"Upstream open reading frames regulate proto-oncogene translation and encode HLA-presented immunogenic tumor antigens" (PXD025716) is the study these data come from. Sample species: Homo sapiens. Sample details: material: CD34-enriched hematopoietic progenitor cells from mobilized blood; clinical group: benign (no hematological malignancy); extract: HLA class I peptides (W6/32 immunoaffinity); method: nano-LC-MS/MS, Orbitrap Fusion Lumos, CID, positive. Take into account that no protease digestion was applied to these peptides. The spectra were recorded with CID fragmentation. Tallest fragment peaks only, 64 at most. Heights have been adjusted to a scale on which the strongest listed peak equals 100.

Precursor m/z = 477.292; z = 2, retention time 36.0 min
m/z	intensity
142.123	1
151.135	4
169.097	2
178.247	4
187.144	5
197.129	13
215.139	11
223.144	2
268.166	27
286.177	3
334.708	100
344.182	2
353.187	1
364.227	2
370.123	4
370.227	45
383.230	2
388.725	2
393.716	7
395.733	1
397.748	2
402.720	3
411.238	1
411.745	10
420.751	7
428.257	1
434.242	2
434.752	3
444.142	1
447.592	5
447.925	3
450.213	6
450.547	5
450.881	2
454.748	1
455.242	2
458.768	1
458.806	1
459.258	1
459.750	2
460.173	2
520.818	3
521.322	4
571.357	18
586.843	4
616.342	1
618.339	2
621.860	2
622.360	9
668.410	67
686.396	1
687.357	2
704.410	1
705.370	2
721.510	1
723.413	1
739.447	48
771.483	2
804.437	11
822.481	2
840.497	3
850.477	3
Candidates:
1. ITAPPSRVL - 0.99
Molecular formula: C43H76N12O12; Monoisotopic mass: 952.5706 Da; Matched intensity: 74%; Bond coverage: 6 of 8; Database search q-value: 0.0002; Source protein: Stearoyl-CoA desaturase (SCD, O00767); Observed mass: 952.569 Da
Interpreted peaks: 169.10 is internal AP; 187.14 is a2; 197.13 is b2-18; 215.14 is b2; 268.17 is b3-18; 286.18 is b3; 334.71 is y6^2; 370.23 is y7^2; 383.23 is b4; 411.75 is b8^2; 420.75 is y8^2; 571.36 is y5; 668.41 is y6; 723.41 is b7; 739.45 is y7; 822.48 is b8; 840.50 is y8